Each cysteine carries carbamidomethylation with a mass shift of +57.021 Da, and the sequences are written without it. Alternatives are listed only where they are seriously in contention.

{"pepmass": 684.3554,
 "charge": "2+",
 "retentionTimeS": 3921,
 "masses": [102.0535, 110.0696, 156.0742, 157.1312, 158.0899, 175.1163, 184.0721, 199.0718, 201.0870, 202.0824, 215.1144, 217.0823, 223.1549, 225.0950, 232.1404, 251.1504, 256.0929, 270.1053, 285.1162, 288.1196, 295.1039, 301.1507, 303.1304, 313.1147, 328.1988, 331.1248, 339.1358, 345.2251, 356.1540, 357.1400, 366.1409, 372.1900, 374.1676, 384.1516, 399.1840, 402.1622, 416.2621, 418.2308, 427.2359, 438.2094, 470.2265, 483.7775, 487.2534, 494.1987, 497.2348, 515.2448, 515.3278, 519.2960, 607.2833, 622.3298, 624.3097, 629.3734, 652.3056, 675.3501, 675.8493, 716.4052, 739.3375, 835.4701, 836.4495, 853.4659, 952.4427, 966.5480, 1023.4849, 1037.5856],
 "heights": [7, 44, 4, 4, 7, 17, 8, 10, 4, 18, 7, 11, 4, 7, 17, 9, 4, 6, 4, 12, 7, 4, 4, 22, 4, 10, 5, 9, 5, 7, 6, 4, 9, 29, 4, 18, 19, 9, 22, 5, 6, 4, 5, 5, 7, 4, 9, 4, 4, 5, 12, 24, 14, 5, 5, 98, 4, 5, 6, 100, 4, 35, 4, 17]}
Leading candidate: GGSEALHSNVALGR (confidence 99%)
Formula: C56H94N20O20 | Mass error: +0.7 ppm | Cleavages seen: 11 of 13 | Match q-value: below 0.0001 | Neutral mass: 1366.696 Da | Stretches of unproven order: G1-S3
Matched peaks: [(102.0535, "immonium E"), (110.0696, "immonium H"), (158.0899, "y1-NH3"), (175.1163, "y1"), (184.0721, "b3-H2O"), (199.0718, "internal-SE-H2O"), (201.0870, "internal-EA"), (202.0824, "b3"), (215.1144, "y2-NH3"), (217.0823, "internal-SE"), (223.1549, "internal-LH-CO"), (232.1404, "y2"), (251.1504, "internal-LH"), (288.1196, "internal-SEA"), (301.1507, "internal-SNV"), (303.1304, "a4"), (313.1147, "b4-H2O"), (328.1988, "y3-NH3"), (331.1248, "b4"), (345.2251, "y3"), (372.1900, "internal-SNVA"), (374.1676, "a5"), (384.1516, "b5-H2O"), (402.1622, "b5"), (416.2621, "y4"), (418.2308, "y8-H2O^2+"), (427.2359, "y8^2+"), (438.2094, "internal-HSNV"), (483.7775, "y9^2+"), (487.2534, "a6"), (497.2348, "b6-H2O"), (515.2448, "b6"), (515.3278, "y5"), (519.2960, "y10^2+"), (624.3097, "a7"), (629.3734, "y6"), (652.3056, "b7"), (675.3501, "p-H2O^2+"), (675.8493, "p-H2O^2+ M+1"), (716.4052, "y7"), (739.3375, "b8"), (853.4659, "y8"), (952.4427, "b10"), (966.5480, "y9"), (1023.4849, "b11"), (1037.5856, "y10")]

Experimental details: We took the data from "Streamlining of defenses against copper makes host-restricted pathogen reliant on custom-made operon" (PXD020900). Material from Bordetella bronchiseptica was analysed. The sample: material: cells; medium: Stainer-Scholte medium. Protein cleavage by trypsin. Source instrument: Q Exactive.